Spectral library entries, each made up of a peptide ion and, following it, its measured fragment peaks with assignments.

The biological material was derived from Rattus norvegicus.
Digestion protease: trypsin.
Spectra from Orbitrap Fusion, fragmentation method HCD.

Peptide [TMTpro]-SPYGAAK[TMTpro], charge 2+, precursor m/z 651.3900
136.076  55 <imm. Y>
175.119  57
175.156  63
179.170  46
181.097  295
212.983  187
212.989  48
230.170  517
233.128  74
233.180  114
248.194  91
261.123  39
291.138  47
293.194  45
304.230  42
305.214  373 <whole tag>
314.180  63
318.145  103 <PYG internal>
323.225  46
323.909  100
348.257  54
362.235  102
364.251  343 <a1+>
374.235  92
388.287  137
389.182  68 <PYGA internal>
392.246  999 <b1+>
406.262  80
419.257  92
420.241  393
432.224  54
451.320  577 <y1+>
460.219  81 <PYGAA internal>
482.309  48
494.290  50
518.326  50
520.305  42
521.289  61
522.357  313 <y2+>
538.316  58
550.387  39
593.394  116 <y3+>
599.359  61
624.368  115 <a3+>
681.368  60
709.383  141 <b4+>
709.420  48
752.428  48 <a5+>
753.409  57
754.406  133
778.478  203
780.421  144 <b5+>
784.501  60
813.479  80 <y5+>
851.459  131 <b6+>
910.532  479 <y6+>
997.562  50
1072.607  44
1127.630  61
1141.634  44
1142.635  48
1143.645  131
1144.647  131
1145.645  311
Reliability: probable

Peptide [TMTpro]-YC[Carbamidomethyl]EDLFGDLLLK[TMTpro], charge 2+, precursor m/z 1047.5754
120.081  159 <imm. F>
136.076  59 <imm. Y>
155.082  52
179.170  76
197.129  38
226.119  53
229.119  42 <DL internal>
230.170  297
232.177  65
233.181  139
248.194  81
286.140  48 <GDL internal>
305.215  438 <whole tag>
320.124  75 <FGD internal>
323.226  48
335.242  39
346.168  34
362.235  39
376.252  33
388.288  102
390.303  86
405.107  113 <C[Carbamidomethyl]ED internal>
418.299  135
434.269  75
440.283  257 <a1+>
451.320  999 <y1+>
462.264  42
468.278  458 <b1+>
505.331  57
518.193  36 <C[Carbamidomethyl]EDL internal>
546.292  34
564.404  466 <y2+>
564.427  51
600.314  64 <a2+>
628.310  168 <b2+>
677.489  196 <y3+>
721.729  104
729.356  54 <a3+>
757.352  159 <b3+>
770.473  45
784.777  33
790.573  244 <y4+>
827.059  34
872.332  50
872.379  941 <b4+>
905.599  54 <y5+>
957.467  63 <a5+>
962.620  122 <y6+>
967.448  39 <b5-H2O+>
985.463  374 <b5+>
1058.966  34
1104.535  54 <a6+>
1109.688  84 <y7+>
1132.529  160 <b6+>
1189.550  91 <b7+>
1304.502  33
1304.580  497 <b8+>
1337.792  36 <y9+>
1417.663  178 <b9+>
1502.753  40 <a10+>
1530.745  76 <b10+>
1834.691  35
1932.988  41
1938.025  34
Reliability: secure

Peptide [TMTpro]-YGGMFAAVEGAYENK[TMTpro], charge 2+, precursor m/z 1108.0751
120.081  153 <imm. F>
136.076  138 <imm. Y>
138.055  76
171.076  54
175.119  280
181.098  113
196.108  83
211.108  69
223.686  57
228.134  64
230.170  316
233.180  96
241.083  56
242.150  57 <AAV internal>
268.093  73
294.181  67
305.215  444 <whole tag>
329.193  62
336.200  62
357.176  59 <AVEG internal>
388.288  186
421.191  73 <MFAA internal>
434.256  100
440.283  292 <a1+>
451.321  305 <y1+>
463.174  62
468.278  365 <b1+>
486.181  64
507.274  217
525.300  170 <b2+>
548.336  113 <y2-NH3+>
565.364  260 <y2+>
582.321  374 <b3+>
597.336  122
615.347  999
676.398  64 <y3-H2O+>
685.366  162 <a4+>
694.406  98 <y3+>
713.362  388 <b4+>
721.923  114
721.965  64
783.386  315
793.387  70
832.436  109 <a5+>
857.468  147 <y4+>
860.430  387 <b5+>
912.426  209
931.466  427 <b6+>
985.527  105 <y6+>
1002.506  264 <b7+>
1027.452  138
1064.507  82
1084.475  117
1097.892  55
1101.570  213 <b8+>
1114.567  120 <y7+>
1143.580  83
1181.097  57
1230.612  116 <b9+>
1235.601  68
1355.716  62 <y10+>
1358.667  103 <b11+>
1516.514  57
1975.860  70
Reliability: secure

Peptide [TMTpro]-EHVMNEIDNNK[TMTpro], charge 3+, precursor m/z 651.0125
155.118  22
175.119  52
185.056  27
197.129  23
201.070  28
203.121  25 <VM-CO internal>
216.098  34 <NE-CO internal>
226.082  75 <NE-H2O internal>
229.065  32
230.170  97
231.116  22 <VM internal>
232.177  27
233.180  55
237.135  22 <HV internal>
242.114  27
244.093  114 <NE internal>
246.091  97 <MN internal>
272.164  104
285.660  33
286.162  518 <b2++>
293.161  25
305.215  239 <whole tag>
321.698  54
322.241  35
323.909  68
335.696  327 <b3++>
339.166  25 <NEI-H2O internal>
357.177  25 <NEI internal>
358.107  31
375.133  70 <MNE internal>
386.717  51
387.219  52
388.288  190
401.216  78 <b4++>
406.262  56 <a1+>
433.254  25
434.257  579 <b1+>
435.727  29
444.240  56
451.320  387 <y1+>
458.238  204 <b5++>
492.816  23
508.762  38
522.759  155 <b6++>
543.321  172 <a2+>
544.317  65
548.338  41 <y2-NH3+>
550.389  35
565.363  138 <y2+>
570.313  53
571.316  999 <b2+>
592.304  23
642.390  105 <a3+>
662.379  32 <y3-NH3+>
670.385  246 <b3+>
679.406  115 <y3+>
772.428  29
773.432  53 <a4+>
777.406  61 <y4-NH3+>
794.433  144 <y4+>
801.425  77 <b4+>
907.517  25 <y5+>
915.467  27 <b5+>
1044.510  27 <b6+>
Reliability: secure